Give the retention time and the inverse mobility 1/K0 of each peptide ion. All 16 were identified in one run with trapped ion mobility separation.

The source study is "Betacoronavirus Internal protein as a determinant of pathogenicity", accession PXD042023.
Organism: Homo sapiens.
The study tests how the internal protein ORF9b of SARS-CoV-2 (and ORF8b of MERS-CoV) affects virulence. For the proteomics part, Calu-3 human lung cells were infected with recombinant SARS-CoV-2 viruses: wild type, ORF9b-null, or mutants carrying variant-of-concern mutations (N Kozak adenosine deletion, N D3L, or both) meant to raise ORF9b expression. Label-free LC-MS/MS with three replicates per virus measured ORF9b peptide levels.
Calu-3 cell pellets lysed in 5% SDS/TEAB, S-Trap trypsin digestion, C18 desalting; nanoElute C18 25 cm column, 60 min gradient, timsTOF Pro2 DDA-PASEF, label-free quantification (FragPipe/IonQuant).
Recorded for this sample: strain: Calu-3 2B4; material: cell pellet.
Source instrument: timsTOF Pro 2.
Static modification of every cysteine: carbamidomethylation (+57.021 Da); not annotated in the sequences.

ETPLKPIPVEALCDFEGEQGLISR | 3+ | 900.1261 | 48.5 min | 0.991
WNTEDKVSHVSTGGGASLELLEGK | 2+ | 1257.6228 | 35.3 min | 1.300
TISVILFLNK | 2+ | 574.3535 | 47.0 min | 0.924
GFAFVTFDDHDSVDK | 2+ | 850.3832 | 39.6 min | 1.109
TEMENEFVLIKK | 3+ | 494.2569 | 33.2 min | 0.770
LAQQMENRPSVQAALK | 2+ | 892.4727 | 23.8 min | 1.123
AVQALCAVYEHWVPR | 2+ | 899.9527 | 41.6 min | 1.165
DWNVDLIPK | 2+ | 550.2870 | 43.5 min | 0.867
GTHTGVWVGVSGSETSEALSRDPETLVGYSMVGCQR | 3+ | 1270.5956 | 43.2 min | 1.223
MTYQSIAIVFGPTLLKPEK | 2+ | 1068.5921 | 48.5 min | 1.333
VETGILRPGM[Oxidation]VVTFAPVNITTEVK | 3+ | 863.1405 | 45.8 min | 0.994
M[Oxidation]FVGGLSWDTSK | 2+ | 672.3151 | 37.6 min | 0.950
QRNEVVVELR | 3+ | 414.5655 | 20.2 min | 0.761
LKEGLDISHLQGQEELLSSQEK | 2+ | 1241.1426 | 36.6 min | 1.280
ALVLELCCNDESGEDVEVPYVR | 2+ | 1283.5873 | 46.4 min | 1.308
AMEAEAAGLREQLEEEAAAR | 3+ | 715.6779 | 37.2 min | 0.978